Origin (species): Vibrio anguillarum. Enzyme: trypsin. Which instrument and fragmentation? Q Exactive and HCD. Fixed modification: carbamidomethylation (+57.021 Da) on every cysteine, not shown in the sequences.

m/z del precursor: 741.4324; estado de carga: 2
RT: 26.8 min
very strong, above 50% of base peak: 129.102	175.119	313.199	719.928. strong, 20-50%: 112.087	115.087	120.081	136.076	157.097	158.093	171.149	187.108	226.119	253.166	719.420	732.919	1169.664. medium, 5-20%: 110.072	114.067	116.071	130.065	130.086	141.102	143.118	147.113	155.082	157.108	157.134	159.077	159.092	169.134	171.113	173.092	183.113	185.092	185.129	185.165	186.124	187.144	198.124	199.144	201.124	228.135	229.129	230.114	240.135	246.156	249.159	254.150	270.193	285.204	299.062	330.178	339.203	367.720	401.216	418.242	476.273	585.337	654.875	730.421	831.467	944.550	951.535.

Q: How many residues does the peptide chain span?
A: Peptide length = 13 residues.

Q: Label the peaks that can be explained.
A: 175.119 (y1) | 246.156 (y2) | 418.242 (y4) | 730.421 (y7) | 831.467 (y8) | 944.550 (y9) | 1169.664 (y11) | 585.337 (y11++) | 157.097 (b1) | 313.199 (b2) | 951.535 (b8) | 476.273 (b8++) | 157.108 (y1-H2O) | 158.093 (y1-NH3) | 229.129 (y2-NH3) | 330.178 (y3-NH3) | 401.216 (y4-NH3) | 654.875 (y12-NH3++) | 367.720 (b6-H2O++) | 129.102 (a1) | 285.204 (a2) | 732.919 (precursor-NH3++) | 155.082 (internal AT-H2O) | 157.134 (internal AI-CO) | 173.092 (internal AT) | 185.129 (internal AI) | 198.124 (internal PQ-CO) | 226.119 (internal PQ) | 230.114 (internal TQ) | 339.203 (internal PQI) | 112.087 (Imm-R-NH3)

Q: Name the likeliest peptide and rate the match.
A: [Carbamyl]-LRPQITQAIATAR [0.85]

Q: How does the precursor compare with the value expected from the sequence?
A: The mass error is +1.9 ppm, as the calculated m/z is 741.4310.

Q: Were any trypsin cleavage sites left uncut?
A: The peptide contains none.

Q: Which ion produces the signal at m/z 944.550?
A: Assignment for m/z 944.550: y9, i.e. the last 9 residues (ITQAIATAR), charge 1+.